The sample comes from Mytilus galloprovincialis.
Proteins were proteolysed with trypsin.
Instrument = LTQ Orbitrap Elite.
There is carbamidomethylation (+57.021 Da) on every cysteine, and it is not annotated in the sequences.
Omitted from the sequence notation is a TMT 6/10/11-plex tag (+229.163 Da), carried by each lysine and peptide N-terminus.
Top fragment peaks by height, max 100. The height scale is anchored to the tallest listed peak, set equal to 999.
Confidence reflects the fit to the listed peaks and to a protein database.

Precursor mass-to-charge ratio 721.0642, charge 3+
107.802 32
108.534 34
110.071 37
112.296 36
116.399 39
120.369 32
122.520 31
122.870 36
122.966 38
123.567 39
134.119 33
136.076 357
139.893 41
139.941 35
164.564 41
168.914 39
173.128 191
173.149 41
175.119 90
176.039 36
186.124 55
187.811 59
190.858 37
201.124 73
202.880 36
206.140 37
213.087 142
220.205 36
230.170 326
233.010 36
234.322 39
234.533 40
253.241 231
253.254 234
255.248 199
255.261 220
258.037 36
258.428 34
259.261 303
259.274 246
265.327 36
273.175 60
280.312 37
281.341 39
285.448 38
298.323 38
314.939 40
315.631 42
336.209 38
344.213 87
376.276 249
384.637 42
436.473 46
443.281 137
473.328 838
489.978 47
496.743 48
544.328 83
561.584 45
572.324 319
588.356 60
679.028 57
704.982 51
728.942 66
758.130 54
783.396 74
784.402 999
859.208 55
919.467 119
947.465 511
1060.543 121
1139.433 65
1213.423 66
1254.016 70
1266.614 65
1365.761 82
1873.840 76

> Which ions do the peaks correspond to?
ion	m/z
y1	376.28
y2	473.33
y3	588.36
b1	344.21
b2	443.28
b3	572.32
b5	784.40
b6	947.47
b7	1060.54
a3	544.33
a6	919.47
internal VT-CO	173.13
internal VT	201.12
internal PD	213.09
immonium Y	136.08
intact tag	230.17

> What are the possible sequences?
NVEPDYLVTVDVDPK, 0.99

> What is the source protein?
Selenium-binding protein 1 (MGAL_10B044391, A0A8B6CLA2), residues 44 to 58 (shared; other genes: 1).

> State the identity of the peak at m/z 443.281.
The ion observed at m/z 443.281 is b2. It represents the first 2 residues (NV), charge 1+.

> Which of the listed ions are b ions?
b1, b2, b3, b5, b6 and b7.

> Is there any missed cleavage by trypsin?
Missed cleavages: none.